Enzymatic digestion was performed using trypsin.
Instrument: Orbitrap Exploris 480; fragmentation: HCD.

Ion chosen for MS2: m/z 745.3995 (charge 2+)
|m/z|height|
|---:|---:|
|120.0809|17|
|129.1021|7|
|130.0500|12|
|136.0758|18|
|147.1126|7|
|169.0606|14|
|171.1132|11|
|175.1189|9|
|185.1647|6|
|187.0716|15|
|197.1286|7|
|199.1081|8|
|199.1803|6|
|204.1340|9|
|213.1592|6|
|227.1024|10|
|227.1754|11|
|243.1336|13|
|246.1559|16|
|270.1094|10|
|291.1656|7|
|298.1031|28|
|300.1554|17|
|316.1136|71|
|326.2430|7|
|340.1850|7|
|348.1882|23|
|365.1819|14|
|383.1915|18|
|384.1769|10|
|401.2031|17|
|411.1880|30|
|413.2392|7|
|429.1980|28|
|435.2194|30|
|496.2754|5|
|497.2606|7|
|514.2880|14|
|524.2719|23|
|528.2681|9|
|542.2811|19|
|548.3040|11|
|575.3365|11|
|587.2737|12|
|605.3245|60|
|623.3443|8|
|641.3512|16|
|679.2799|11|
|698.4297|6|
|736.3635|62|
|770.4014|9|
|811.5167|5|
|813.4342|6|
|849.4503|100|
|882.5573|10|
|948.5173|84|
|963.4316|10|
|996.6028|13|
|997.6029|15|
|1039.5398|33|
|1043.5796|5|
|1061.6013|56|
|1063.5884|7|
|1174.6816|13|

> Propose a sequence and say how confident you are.
1. EGEILVLMGLSGSGK (prob. 99%)

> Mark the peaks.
{"y9": 849.45, "y10": 948.52, "b3": 316.11, "y8": 736.36, "y7": 605.32, "y11": 1061.60, "b4-H2O": 411.19, "y5": 435.22, "b4": 429.20, "b3-H2O": 298.10, "y4": 348.19, "b5-H2O": 524.27, "b5": 542.28, "GEI internal": 300.16, "a4": 401.20, "b6": 641.35, "b2": 187.07, "a5": 514.29, "b2-H2O": 169.06, "EI internal": 243.13, "y12": 1174.68, "IL internal": 227.18, "y6": 548.30, "GL internal": 171.11, "y2": 204.13, "b6-H2O": 623.34, "y3": 291.17, "y1": 147.11, "GEIL internal": 413.24, "y1-H2O": 129.10, "ILV internal": 326.24, "IL-CO internal": 199.18, "LV-CO internal": 185.16, "LV internal": 213.16}

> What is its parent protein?
ABC transporter related protein (Pden_1901, A1B3A2), residues 60 to 74.